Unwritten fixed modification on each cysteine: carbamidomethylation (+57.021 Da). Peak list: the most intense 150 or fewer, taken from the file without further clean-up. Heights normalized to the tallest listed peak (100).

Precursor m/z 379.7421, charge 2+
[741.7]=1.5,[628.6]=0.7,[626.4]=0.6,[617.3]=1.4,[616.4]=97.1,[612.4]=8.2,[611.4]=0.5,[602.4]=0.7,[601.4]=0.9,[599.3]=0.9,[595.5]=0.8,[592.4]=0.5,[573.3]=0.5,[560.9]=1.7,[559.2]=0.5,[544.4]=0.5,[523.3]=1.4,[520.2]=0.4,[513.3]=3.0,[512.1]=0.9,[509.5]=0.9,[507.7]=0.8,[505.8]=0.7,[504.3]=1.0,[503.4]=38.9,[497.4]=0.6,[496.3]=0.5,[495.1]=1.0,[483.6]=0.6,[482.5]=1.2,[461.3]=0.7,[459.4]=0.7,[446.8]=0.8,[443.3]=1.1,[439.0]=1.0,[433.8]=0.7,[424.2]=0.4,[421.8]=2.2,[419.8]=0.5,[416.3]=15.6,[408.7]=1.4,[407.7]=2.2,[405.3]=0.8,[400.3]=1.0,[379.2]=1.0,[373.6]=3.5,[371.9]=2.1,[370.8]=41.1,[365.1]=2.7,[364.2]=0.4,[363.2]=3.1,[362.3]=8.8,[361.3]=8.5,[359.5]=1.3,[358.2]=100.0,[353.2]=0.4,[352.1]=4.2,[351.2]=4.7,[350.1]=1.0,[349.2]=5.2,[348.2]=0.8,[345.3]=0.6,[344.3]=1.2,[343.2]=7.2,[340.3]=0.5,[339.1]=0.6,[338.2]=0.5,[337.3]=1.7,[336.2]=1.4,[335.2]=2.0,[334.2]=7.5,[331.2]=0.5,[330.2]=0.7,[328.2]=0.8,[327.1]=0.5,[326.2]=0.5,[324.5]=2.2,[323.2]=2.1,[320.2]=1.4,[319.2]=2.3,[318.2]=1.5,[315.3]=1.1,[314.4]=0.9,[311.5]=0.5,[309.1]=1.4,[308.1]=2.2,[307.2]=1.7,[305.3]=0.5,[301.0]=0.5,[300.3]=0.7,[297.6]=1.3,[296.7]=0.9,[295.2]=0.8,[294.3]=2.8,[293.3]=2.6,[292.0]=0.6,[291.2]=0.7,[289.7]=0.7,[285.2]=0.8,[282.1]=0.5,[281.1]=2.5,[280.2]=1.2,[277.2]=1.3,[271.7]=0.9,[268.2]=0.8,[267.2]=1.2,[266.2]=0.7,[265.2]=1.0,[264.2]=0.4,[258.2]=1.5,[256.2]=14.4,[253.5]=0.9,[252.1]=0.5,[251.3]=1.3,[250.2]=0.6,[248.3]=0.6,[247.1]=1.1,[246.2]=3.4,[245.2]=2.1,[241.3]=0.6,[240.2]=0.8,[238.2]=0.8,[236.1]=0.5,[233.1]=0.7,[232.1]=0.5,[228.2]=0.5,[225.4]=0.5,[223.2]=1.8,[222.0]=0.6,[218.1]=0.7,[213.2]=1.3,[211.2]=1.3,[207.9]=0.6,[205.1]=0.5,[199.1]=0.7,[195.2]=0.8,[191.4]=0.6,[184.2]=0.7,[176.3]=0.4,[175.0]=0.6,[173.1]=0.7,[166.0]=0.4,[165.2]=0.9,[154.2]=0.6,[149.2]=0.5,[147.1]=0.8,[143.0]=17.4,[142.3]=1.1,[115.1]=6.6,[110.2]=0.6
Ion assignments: 246.2 (y2), 416.3 (y4), 503.4 (y5), 616.4 (y6), 143.0 (b1), 256.2 (b2), 343.2 (b3), 513.3 (b5), 612.4 (b6), 115.1 (a1), 370.8 (precursor-H2O++), 504.3 (y5 isotope), 617.3 (y6 isotope)
Possible sequences:
* (+43.01)-VLSGLVK (0.85)
Modified residues: carbamylation on the N-terminus
Formula: C34H63N9O10
Precursor error: -0.2 ppm
Backbone bonds with an ion: 5 of 6
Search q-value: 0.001
From protein: Malonyl CoA-acyl carrier protein transacylase (fabD, P71019)
Position in protein: 280-286
Precursor neutral mass: 757.470 Da

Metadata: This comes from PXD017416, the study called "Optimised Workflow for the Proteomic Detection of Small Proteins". The sample was prepared from Bacillus subtilis subsp. subtilis str. 168. Conditions of this sample: strain: 168 trp+; material: cells; extract: Lys-C digest; method: LTQ Orbitrap Elite, CID. Fragmentation was carried out by CID. The fragment scans are low resolution (about ±0.5 m/z).